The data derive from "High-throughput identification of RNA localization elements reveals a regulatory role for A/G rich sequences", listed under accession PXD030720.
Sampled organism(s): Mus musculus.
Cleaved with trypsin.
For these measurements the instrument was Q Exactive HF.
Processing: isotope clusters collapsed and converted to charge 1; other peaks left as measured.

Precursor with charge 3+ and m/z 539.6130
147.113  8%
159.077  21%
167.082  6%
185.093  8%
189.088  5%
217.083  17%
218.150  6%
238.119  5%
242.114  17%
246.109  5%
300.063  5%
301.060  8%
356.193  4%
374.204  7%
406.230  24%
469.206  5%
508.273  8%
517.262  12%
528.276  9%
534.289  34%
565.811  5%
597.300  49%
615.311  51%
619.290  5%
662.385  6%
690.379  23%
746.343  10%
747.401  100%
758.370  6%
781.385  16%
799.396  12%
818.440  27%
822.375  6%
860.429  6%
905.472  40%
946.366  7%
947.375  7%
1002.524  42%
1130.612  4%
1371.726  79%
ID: KTGSPGSPSAGGVQSTAK (confidence 0.99)
PTMs: none
Molecular formula: C66H113N21O26
Protein: Cytoplasmic dynein 1 light intermediate chain 2 (Dync1li2, Q6PDL0)
Protein positions: 440-457
Organism: Mus musculus
Order not shown by the fragments: K1-S4, P5-G6, G12-V13, S15-T16
Peak annotations: y8 747.401 | b7 615.311 | b7-H2O 597.300 | y11 1002.524 | y10 905.472 | y5 534.289 | y9 818.440 | y4 406.230 | y7 690.379 | TG internal 159.077 | GSP internal 242.114 | b9-H2O 781.385 | b9 799.396 | y5-NH3 517.262 | b6 528.276 | y1 147.113 | SP internal 185.093 | b4 374.204 | SP-H2O internal 167.082 | y2 218.150 | TGS internal 246.109 | ST internal 189.088 | b4-H2O 356.193